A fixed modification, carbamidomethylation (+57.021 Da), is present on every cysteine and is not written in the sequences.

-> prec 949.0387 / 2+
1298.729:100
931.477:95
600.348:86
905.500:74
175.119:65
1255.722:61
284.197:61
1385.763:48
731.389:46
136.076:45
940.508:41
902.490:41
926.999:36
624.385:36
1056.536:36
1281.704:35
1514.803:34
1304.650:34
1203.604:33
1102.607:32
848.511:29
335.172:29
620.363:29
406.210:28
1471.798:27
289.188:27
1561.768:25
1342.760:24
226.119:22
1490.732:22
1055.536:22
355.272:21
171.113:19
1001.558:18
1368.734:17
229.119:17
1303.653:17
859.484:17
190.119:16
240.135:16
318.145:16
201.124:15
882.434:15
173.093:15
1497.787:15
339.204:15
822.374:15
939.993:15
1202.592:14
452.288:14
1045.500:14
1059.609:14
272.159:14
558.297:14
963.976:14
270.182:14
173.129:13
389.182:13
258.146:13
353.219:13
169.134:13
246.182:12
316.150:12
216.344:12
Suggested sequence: LGLVESPVTVK(+43.01)MPGGTLR
Conf.: probable
Elemental formula: C83H145N23O25S
Precursor mass error: +6.6 ppm
Intensity explained: 36%
Bond coverage: 11 of 17
Taxon: Candidatus Nitrospira
Measured neutral mass: 1896.063 Da
Order taken from the database: L1-G2, P7-V8, P13-L17
Fragment assignments: y12+ = 1298.729, y6+ = 600.348, y1+ = 175.119, b3+ = 284.197, y13+ = 1385.763, y7+ = 731.389, y8+ = 902.490, y12-NH3+ = 1281.704, y14+ = 1514.803, y10+ = 1102.607, b2+ = 171.113, y9+ = 1001.558, y13-NH3+ = 1368.734, y14-NH3+ = 1497.787, internal GTL = 272.159, internal GLV = 270.182, internal VES = 316.150

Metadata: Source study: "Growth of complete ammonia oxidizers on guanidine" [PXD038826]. This one is from Candidatus Nitrospira inopinata. Peptides were produced with trypsin as the protease. Instrument used: Q Exactive HF. Fragmentation used: HCD.